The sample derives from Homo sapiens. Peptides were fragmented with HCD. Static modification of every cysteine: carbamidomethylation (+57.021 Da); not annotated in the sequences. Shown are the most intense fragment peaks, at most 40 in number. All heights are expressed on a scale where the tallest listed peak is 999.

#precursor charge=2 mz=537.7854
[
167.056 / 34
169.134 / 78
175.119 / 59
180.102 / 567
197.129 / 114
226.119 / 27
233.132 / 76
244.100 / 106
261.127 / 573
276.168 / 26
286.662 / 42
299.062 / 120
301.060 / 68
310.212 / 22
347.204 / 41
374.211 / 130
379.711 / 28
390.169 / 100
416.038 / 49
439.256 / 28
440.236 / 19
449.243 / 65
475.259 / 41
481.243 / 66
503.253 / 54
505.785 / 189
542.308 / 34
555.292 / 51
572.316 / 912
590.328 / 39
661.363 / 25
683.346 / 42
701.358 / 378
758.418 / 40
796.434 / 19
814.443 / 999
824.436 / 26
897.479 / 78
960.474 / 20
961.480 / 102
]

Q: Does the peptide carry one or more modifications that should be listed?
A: Yes. Modification list: oxidation on M2.

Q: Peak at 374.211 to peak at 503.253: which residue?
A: They sit 129.042 apart, and that matches glutamate (E) (residue mass 129.043).

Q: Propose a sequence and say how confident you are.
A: IM[Oxidation]IEPQATR
Confidence: very strong
Not ruled out: none

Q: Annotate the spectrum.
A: y1+ (175.12), b2-CH4SO+ (197.13), internal-PQ (226.12), a2+ (233.13), b2+ (261.13), y2+ (276.17), y5++ (286.66), b3-CH4SO+ (310.21), y3+ (347.20), b3+ (374.21), internal-M[Oxidation]IE (390.17), b4-CH4SO+ (439.26), y8-CH4SO++ (449.24), y4+ (475.26), y8++ (481.24), b4+ (503.25), prec-CH4SO++ (505.79), y5-NH3+ (555.29), y5+ (572.32), y6-H2O+ (683.35), y6+ (701.36), y7-H2O+ (796.43), y7+ (814.44), y8-CH4SO+ (897.48), y8+ (961.48)